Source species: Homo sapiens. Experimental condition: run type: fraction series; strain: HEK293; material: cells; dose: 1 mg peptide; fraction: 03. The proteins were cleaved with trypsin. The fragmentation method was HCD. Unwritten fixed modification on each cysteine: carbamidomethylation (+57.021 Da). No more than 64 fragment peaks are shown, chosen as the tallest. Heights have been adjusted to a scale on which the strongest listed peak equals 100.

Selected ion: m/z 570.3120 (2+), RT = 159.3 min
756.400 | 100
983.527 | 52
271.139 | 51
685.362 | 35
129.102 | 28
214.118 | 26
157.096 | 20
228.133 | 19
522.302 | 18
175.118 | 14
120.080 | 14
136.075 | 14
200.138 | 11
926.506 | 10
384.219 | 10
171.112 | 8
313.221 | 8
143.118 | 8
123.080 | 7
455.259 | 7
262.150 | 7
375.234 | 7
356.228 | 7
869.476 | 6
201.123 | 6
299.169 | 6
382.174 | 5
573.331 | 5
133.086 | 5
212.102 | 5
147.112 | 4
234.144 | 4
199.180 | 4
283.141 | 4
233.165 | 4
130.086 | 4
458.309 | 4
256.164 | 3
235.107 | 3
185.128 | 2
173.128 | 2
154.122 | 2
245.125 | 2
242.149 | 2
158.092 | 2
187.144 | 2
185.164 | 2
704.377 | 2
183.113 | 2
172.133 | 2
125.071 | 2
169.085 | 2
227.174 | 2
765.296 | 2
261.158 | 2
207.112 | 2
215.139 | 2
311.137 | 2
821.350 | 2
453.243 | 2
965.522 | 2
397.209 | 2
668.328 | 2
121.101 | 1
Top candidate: (carb)-LGGIAYFLSR
Probability: 99%
Not ruled out: none in contention
Chemical formula: C53H82N14O14
Mass error: -3.5 ppm
Organism: Homo sapiens
Ion assignments:
* 120.080 = F immonium
* 129.102 = a1
* 136.075 = Y immonium
* 143.118 = int. GI-CO
* 157.096 = b1
* 158.092 = y1-NH3
* 171.112 = int. GI
* 173.128 = int. LS-CO
* 175.118 = y1
* 183.113 = int. LS-H2O
* 185.128 = int. IA
* 201.123 = int. LS
* 207.112 = int. AY-CO
* 214.118 = b2
* 228.133 = int. GGI
* 233.165 = int. FL-CO
* 235.107 = int. AY
* 242.149 = int. GIA
* 245.125 = y2-NH3
* 261.158 = int. FL
* 262.150 = y2
* 271.139 = b3
* 283.141 = int. YF-CO
* 299.169 = int. GGIA
* 311.137 = int. YF
* 356.228 = a4
* 375.234 = y3
* 382.174 = int. AYF
* 384.219 = b4
* 455.259 = b5
* 522.302 = y4
* 685.362 = y5
* 756.400 = y6
* 869.476 = y7
* 926.506 = y8
* 983.527 = y9